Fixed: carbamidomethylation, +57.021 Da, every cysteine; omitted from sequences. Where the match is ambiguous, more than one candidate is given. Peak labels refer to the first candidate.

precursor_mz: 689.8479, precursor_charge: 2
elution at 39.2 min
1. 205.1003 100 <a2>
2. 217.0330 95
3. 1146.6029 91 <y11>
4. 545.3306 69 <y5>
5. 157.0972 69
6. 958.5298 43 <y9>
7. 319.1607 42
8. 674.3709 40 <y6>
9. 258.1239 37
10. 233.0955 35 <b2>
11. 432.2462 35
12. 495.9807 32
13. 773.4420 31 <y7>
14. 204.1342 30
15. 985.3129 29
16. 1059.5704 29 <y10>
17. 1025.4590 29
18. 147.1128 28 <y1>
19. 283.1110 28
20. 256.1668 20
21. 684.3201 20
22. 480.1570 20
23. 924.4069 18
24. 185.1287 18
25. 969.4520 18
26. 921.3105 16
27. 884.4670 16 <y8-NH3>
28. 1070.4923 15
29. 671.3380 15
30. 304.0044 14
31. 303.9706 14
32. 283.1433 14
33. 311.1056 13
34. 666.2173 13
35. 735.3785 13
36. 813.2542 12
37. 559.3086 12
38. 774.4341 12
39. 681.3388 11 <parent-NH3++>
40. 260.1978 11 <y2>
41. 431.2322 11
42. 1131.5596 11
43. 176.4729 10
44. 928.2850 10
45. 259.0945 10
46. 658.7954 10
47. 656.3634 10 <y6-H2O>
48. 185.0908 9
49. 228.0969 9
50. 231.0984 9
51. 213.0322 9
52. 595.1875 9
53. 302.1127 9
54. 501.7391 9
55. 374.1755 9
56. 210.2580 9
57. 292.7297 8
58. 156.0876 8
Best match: TMSTGQVEPTSLK
Reliability: 99%
Other possibilities: none close
Modifications: none
Chemical formula: C57H99N15O22S
Calculated mass: 1377.6810 Da
Cleavages seen: 8 of 12
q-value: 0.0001
Source protein: G protein regulated inducer of neurite outgrowth 1 (GPRIN1, F1N748)
Species: Bos taurus
Order taken from the database: T1-M2, G5-Q6, P9-S11

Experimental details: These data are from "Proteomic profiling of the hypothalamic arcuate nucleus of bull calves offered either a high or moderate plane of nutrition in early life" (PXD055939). The analysed material came from Bos taurus. The study asks how a high versus moderate plane of nutrition from 2 to 12 weeks of age affects the proteome of the hypothalamic arcuate nucleus in dairy bull calves, in the context of earlier reproductive development. Arcuate nucleus tissue was collected at 12 weeks of age from calves in both diet groups and analysed by label-free proteomics, alongside miRNA and mRNA sequencing. The proteins had been digested by trypsin. Measured on Q Exactive HF (HCD).